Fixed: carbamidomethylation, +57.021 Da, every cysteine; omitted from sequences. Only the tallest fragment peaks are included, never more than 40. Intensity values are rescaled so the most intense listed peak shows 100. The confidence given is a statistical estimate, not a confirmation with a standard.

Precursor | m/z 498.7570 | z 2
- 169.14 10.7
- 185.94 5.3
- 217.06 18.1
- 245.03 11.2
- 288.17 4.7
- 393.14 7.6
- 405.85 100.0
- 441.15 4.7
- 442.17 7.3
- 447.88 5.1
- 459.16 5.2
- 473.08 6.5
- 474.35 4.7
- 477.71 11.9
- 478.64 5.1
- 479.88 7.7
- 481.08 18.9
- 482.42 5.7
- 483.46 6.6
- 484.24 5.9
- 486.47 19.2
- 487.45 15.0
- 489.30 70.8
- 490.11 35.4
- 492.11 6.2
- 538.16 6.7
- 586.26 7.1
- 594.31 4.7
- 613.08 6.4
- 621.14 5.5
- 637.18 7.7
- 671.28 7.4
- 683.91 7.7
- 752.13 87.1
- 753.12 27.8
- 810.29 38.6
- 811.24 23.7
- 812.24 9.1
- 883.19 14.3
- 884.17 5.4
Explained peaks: 538.16 y4, 637.18 y5, 752.13 y6, 883.19 y7, 245.03 b2, 459.16 b4, 441.15 b4-H2O, 217.06 a2, 489.30 parent-H2O^2+, 753.12 y6 M+1, 884.17 y7 M+1
First choice: IMDVYLDK
Certainty: confident, 98%
Formula: C45H73N9O14S
Intensity explained: 39%
From protein: Malectin-like domain-containing protein (KP509_07G100200, A0A8T2UHE6)
Protein positions: 311-318
Measured neutral mass: 995.499 Da
Residues whose order the peaks leave open: Y5-K8

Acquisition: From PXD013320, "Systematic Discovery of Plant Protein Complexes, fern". The sample was sourced from Ceratopteris richardii. The sample: run type: fraction series; material: frond extract; extract: native extract, size exclusion chromatography. Protein digestion was performed with trypsin. The mass spectrometer used for acquisition was Orbitrap Fusion. Fragments were measured at unit resolution, so match them within 0.5 m/z.